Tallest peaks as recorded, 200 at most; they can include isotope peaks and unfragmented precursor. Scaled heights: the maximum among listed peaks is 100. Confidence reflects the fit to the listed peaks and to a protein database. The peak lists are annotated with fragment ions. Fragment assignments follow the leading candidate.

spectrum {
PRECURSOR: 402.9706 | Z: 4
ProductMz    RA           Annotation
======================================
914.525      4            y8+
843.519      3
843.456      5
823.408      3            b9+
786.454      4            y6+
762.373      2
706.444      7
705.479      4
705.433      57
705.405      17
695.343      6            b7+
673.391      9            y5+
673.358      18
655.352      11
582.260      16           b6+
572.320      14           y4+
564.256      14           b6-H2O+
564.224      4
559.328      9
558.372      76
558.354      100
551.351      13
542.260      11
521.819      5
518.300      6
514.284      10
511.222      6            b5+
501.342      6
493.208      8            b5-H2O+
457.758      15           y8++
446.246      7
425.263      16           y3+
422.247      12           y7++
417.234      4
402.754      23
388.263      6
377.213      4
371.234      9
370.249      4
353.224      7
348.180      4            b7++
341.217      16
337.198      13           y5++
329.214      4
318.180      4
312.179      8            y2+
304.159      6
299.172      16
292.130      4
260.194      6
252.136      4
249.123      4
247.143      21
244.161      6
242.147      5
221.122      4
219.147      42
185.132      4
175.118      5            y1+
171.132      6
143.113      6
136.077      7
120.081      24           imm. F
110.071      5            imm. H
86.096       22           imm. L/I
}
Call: NAHSTAIAGLTFLHR 0.99
PTMs: none; Chemical formula: C71H113N23O20; Monoisotopic mass: 1607.8532 Da; Mass error: +0.0 ppm; Matched intensity: 26%; Bonds covered: 10 of 14; Protein's organism: Homo sapiens; Neutral mass: 1607.853 Da

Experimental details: Sample source (organism): Homo sapiens. Recorded for this sample: strain: 201B7 induced pluripotent stem cell line (passage 32); material: cell lysate tryptic digest. The enzyme used for digestion was trypsin. Acquired on TripleTOF 5600.